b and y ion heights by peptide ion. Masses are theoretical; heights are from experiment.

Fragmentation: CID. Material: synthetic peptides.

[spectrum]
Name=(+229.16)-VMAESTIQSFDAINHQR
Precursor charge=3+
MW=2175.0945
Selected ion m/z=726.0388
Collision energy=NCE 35
        n        mz Intensity       ion
        1   277.643         5      y4++
        2   303.178        25        y2
        3   329.239        13        b1
        4   334.185         7      y5++
        5   427.217        13      y7++
        6   440.236        39        y3
        7   460.279        25        b2
        8   500.752         3      y8++
        9   531.316        36        b3
       10   554.279       100        y4
       11   608.297        19     y10++
       12   660.359        65        b4
       13   667.363        53        y5
       14   715.363        17     y12++
       15   738.401        57        y6
       16   747.391        31        b5
       17   758.879        21     y13++
       18   823.400         7     y14++
       19   848.439        96        b6
       20   853.427        94        y7
       21   858.919         5     y15++
       22   924.439        25     y16++
       23   937.469        49     b15++
       24   961.523        78        b7
       25  1000.496        55        y8
       26  1001.499        70     b16++
       27  1087.528        82        y9
       28  1089.581        47        b8
       29  1176.613        10        b9
       30  1215.587        40       y10
       31  1323.682         2       b10
       32  1328.671         2       y11
       33  1438.708        16       b11
       34  1509.746         4       b12
       35  1622.830         3       b13
       36  1736.873         3       b14

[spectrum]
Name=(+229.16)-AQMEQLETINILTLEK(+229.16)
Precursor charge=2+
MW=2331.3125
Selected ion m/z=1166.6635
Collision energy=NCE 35
        n        mz Intensity       ion
        1   376.276        13        y1
        2   429.266        13        b2
        3   505.318        15        y2
        4   560.306        11        b3
        5   618.402        17        y3
        6   689.349        31        b4
        7   701.921         2     y10++
        8   719.450        31        y4
        9   817.408        43        b5
       10   832.534        34        y5
       11   887.014         2     y13++
       12   930.492        35        b6
       13   945.618        14        y6
       14  1059.661       100        y7
       15  1172.745         4        y8
       16  1273.793        49        y9
       17  1387.709        21       b10
       18  1402.835        29       y10
       19  1500.793        23       b11
       20  1515.920        15       y11
       21  1613.877        14       b12
       22  1643.978        11       y12
       23  1714.925         6       b13
       24  1773.021         8       y13
       25  1828.009         1       b14
       26  1904.061         4       y14
       27  1957.051         8       b15

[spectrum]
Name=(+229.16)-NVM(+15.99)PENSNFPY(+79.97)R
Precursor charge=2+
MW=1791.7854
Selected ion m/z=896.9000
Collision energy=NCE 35
        n        mz Intensity       ion
        1   344.213        16        b1
        2   418.149         1        y2
        3   443.282        37        b2
        4   515.201        33        y3
        5   590.317        32        b3
        6   662.270        15        y4
        7   687.370         2        b4
        8   776.313         9        y5
        9   816.412       100        b5
       10   863.345        16        y6
       11   930.455         9        b6
       12   977.388        21        y7
       13  1017.487         6        b7
       14  1106.430         5        y8
       15  1131.530        12        b8
       16  1203.483        63        y9
       17  1278.599        26        b9
       18  1350.518        11       y10
       19  1375.651         1       b10
       20  1449.587         5       y11
       21  1618.681         4       b11

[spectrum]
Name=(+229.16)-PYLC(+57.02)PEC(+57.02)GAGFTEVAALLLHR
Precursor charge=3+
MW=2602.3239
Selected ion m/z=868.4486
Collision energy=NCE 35
        n        mz Intensity       ion
        1   312.178         9        y2
        2   425.262         9        y3
        3   446.790         6      y8++
        4   490.286        16        b2
        5   538.346        28        y4
        6   561.835        12     y10++
        7   603.370        34        b3
        8   635.369        16     y11++
        9   651.430        28        y5
       10   663.880        12     y12++
       11   699.399        12     y13++
       12   722.467        44        y6
       13   727.909         9     y14++
       14   763.401       100        b4
       15   793.504        75        y7
       16   807.925        25     y15++
       17   892.573        38        y8
       18   920.972        19     y17++
       19   989.496        34        b6
       20  1000.988         9     y18++
       21  1021.615        34        y9
       22  1057.530         9     y19++
       23  1122.663        50       y10
       24  1139.061         6     y20++
       25  1149.527        22        b7
       26  1206.548        19        b8
       27  1215.113        16     b20++
       28  1269.731         9       y11
       29  1277.586        28        b9
       30  1326.753        16       y12
       31  1334.607        19       b10
       32  1481.675         9       b11
       33  1582.723         9       b12

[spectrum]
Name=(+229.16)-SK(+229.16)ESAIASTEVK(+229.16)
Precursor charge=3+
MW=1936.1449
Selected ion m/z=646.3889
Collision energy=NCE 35
        n        mz Intensity       ion
        1   317.202         1        b1
        2   337.734         3      b2++
        3   376.276        31        y1
        4   402.255        17      b3++
        5   432.255         4      y6++
        6   445.771        13      b4++
        7   475.344        52        y2
        8   481.290        63      b5++
        9   524.316        26      y8++
       10   537.832       100      b6++
       11   573.350        94      b7++
       12   604.387        28        y3
       13   616.866        55      b8++
       14   632.353        10     y10++
       15   667.390        16      b9++
       16   705.434        26        y4
       17   731.911        84     b10++
       18   781.445        31     b11++
       19   792.466        45        y5
       20   803.503         1        b3
       21   810.982         4     y11++
       22   863.504        44        y6
       23   890.535        50        b4
       24   961.572         5        b5
       25   976.588         9        y7
       26  1047.625         3        y8
       27  1074.656         4        b6
       28  1134.657         5        y9
       29  1145.693         3        b7
       30  1232.725         1        b8
       31  1263.699         1       y10

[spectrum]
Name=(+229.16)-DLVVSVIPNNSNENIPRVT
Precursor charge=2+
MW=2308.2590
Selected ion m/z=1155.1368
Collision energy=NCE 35
        n        mz Intensity       ion
        1   345.197         7        b1
        2   458.281        12        b2
        3   472.288         6        y4
        4   557.350        25        b3
        5   585.372         1        y5
        6   656.418        20        b4
        7   699.415         6        y6
        8   743.450        18        b5
        9   828.457         1        y7
       10   842.518        25        b6
       11   942.500         3        y8
       12   955.603        58        b7
       13  1029.532         3        y9
       14  1046.073         7     b17++
       15  1095.608         7     b18++
       16  1143.575         2       y10
       17  1257.618         3       y11
       18  1280.741         1       b10
       19  1354.671       100       y12
       20  1467.755        25       y13
       21  1566.823         8       y14
       22  1610.859         2       b13
       23  1653.855        20       y15
       24  1724.902         1       b14
       25  1752.924        12       y16
       26  1837.986         6       b15
       27  1851.992         3       y17
       28  1965.076         3       y18